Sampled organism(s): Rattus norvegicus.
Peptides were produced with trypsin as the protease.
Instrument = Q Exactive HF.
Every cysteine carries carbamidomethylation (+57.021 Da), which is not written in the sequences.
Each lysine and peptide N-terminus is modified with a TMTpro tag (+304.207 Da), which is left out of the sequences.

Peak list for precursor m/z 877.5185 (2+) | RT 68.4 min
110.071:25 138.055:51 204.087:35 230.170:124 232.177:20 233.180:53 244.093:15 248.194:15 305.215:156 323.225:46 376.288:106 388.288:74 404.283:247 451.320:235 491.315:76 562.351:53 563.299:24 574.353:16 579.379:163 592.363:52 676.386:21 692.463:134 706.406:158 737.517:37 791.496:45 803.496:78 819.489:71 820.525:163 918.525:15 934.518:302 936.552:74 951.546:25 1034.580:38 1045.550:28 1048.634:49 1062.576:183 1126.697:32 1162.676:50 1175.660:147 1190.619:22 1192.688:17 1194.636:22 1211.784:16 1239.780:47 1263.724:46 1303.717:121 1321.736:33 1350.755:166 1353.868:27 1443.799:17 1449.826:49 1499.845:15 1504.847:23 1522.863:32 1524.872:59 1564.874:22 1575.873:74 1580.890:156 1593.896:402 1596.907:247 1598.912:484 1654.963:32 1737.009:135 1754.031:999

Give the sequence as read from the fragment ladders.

Precursor: m/z 877.5185; charge: 2+; neutral mass: 1753.022 Da.

From a start of water plus a proton (19.018), the y ions read from the C-terminal end:
y1 451.320: +432.302 = K(+304.21)
y2 579.379: +128.059 = Q
y3 692.463: +113.084 = L/I
y4 820.525: +128.062 = Q
y6 1048.634: +228.109 = a mass that would fit D + L/I, or E + V, or M + P
y7 1162.676: +114.042 = N
y8 1263.724: +101.048 = T
y9 1350.755: +87.031 = S
The whole peptide (MH+) lies 403.27 above the last y ion, matching V with the terminal +304.21

b ions: N-terminus first, starting mass one proton (1.007):
b1 404.283: +403.276 = V with the terminal +304.21
b2 491.315: +87.032 = S
b3 592.363: +101.048 = T
b4 706.406: +114.043 = N
b5 819.489: +113.083 = L/I
b6 934.518: +115.029 = D
b7 1062.576: +128.058 = Q
b8 1175.660: +113.084 = L/I
b9 1303.717: +128.057 = Q
What is left from the last b ion to MH+ less water: 432.30 = K(+304.21)

Calculated mass 1753.023 Da; matched peptide VSTNIDQLQK. The ladders do not distinguish L from I.

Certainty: 99%
Fragment ions:
244.093: int(DQ)
305.215: cleaved tag
376.288: a1
404.283: b1
451.320: y1
491.315: b2
562.351: y2-NH3
574.353: b3-H2O
579.379: y2
592.363: b3
692.463: y3
706.406: b4
791.496: a5
803.496: y4-NH3
819.489: b5
820.525: y4
918.525: y5-NH3
934.518: b6
1034.580: a7
1045.550: b7-NH3
1048.634: y6
1062.576: b7
1162.676: y7
1175.660: b8
1263.724: y8
1303.717: b9
1350.755: y9
1754.031: p